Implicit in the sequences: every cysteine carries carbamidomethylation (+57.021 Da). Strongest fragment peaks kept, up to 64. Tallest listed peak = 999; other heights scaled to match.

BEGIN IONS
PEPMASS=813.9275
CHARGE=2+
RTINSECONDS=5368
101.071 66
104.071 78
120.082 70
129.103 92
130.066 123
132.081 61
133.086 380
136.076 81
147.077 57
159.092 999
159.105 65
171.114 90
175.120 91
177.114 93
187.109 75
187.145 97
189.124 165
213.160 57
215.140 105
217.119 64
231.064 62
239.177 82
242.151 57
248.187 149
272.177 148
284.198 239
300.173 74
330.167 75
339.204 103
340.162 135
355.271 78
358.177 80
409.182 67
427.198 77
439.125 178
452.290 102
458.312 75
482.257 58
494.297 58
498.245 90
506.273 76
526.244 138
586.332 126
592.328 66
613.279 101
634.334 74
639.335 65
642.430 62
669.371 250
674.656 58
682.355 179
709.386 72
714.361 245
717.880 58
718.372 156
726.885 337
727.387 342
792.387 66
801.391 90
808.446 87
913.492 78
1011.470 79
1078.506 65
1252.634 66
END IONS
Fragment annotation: 159.092 W immonium | 714.361 y8 | 284.198 b3 | 189.124 y2 | 526.244 internal-PGGGAW | 340.162 internal-PGGGA | 171.114 b2 | 801.391 y9 | 913.492 b9 | 709.386 b7-18 | 101.071 Q immonium | 494.297 b5-18
Proposed sequence: VAIVEQSVSPGGGAWLG
Confidence: 0.90
Modifications: none; Theoretical neutral mass: 1625.8413 Da; Bonds covered: 5 of 16; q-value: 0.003; Source protein: Thiamine thiazole synthase, chloroplastic (THI1, A0A176WS53); Residues: 120-136; Protein's organism: Marchantia polymorpha; Specificity: one end was not made by the enzyme; Order not fixed by the main ion series: V1-A2, V4-V8, P10-W15, L16-G17

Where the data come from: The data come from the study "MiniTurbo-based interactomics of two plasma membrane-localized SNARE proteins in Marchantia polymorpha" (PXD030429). Sampled organism(s): Marchantia polymorpha. Streptavidin or Myc-Trap pulldown, on-bead trypsin digestion, stage-tip desalting; nanoLC C18 (EASY-nLC) coupled to Q Exactive (Plus), DDA Top10/Top15 HCD. Protein cleavage by trypsin. The mass spectrometer used was Q Exactive, with HCD as the fragmentation method.